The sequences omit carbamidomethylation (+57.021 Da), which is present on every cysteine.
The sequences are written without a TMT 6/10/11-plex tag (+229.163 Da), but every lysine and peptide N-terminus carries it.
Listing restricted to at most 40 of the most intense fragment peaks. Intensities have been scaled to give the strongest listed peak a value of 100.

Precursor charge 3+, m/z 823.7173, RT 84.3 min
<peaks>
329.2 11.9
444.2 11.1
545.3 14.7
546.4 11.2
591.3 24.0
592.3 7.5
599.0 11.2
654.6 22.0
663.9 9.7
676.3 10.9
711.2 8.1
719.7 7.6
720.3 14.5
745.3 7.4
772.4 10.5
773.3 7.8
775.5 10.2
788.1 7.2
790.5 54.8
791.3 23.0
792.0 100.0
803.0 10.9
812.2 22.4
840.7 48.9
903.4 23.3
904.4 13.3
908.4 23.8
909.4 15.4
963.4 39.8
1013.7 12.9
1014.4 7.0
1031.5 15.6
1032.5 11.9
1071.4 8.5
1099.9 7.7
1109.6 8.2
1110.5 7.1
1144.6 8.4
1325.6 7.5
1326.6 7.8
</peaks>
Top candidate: SCNPGYSNSELQINMTDGPR
Est. probability: 99%
Formula: C98[13C]4H162N29[15N]O37S2
Theoretical neutral mass: 2468.1263 Da
Error: +1.5 ppm
Share of listed intensity explained: 68%
Cleavages seen: 14 of 19
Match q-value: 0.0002
Protein: Endonuclease 8-like 3 (NEIL3, Q8TAT5)
Organism: Homo sapiens
Precursor neutral mass: 2468.130 Da
Order taken from the database: S1-N3, P4-G5, S7-N8, P19-R20
Identified fragments: 329.2 -> y3; 444.2 -> y4; 545.3 -> y5; 676.3 -> y6; 790.5 -> y7; 903.4 -> y8; 1031.5 -> y9; 1144.6 -> y10; 591.3 -> b3; 745.3 -> b5; 908.4 -> b6; 1109.6 -> b8; 599.0 -> b9++; 1325.6 -> b10; 720.3 -> b11++; 840.7 -> b13++; 963.4 -> b15++; 1013.7 -> b16++; 1071.4 -> b17++; 1099.9 -> b18++; 1014.4 -> y9-NH3; 772.4 -> y14-H2O++ or y7-H2O; 592.3 -> b3 iso1; 791.3 -> y7 iso1; 904.4 -> y8 iso1; 909.4 -> b6 iso1; 1032.5 -> y9 iso1; 1110.5 -> b8 iso1; 1326.6 -> b10 iso1

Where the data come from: Source species: Homo sapiens. The sample: run type: fraction series; strain: Jurkat; material: cells; health: T-cell acute lymphoblastic leukemia cell line; time: 4 hours; tmt channels: vehicle (DMSO) x3, ALV1 1 µM, ALV2 1 µM; fraction: 7. Protease used: trypsin. The peptide ions were fragmented by CID; the mass spectrometer was Orbitrap Fusion Lumos. Fragment m/z values are accurate only to about 0.5.